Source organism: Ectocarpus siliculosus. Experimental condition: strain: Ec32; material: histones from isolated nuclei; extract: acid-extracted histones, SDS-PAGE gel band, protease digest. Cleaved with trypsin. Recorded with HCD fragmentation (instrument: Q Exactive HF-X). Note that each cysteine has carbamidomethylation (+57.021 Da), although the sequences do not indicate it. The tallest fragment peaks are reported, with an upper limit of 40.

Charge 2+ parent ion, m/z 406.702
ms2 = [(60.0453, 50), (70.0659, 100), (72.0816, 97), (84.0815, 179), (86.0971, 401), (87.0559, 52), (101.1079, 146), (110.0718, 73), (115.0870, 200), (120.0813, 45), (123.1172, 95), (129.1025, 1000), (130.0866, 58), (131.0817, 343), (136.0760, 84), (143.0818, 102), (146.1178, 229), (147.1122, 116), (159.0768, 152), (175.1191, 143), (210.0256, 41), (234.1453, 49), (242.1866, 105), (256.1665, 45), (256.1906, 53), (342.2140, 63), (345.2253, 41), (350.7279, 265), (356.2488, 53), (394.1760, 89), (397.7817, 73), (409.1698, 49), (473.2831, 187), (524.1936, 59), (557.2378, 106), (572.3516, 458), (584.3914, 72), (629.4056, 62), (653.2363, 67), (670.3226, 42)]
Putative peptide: AALYCSK (confidence 0.99)
Modified residues: only the fixed ones; Bonds covered: 5 of 6; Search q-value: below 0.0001; From protein: 6-phosphogluconate dehydrogenase, decarboxylating (Esi_0159_0020, D7FLC9); Protein positions: 335-341; Neutral mass: 811.389 Da
Labelled peaks:
m/z 129.1025: y1-H2O
m/z 86.0971: imm L/I
m/z 115.0870: a2
m/z 84.0815: imm K-NH3
m/z 101.1079: imm K
m/z 147.1122: y1
m/z 557.2378: y4
m/z 143.0818: b2
m/z 394.1760: y3
m/z 136.0760: imm Y
m/z 130.0866: y1-NH3
m/z 60.0453: imm S
m/z 234.1453: y2
m/z 256.1665: b3
m/z 670.3226: y5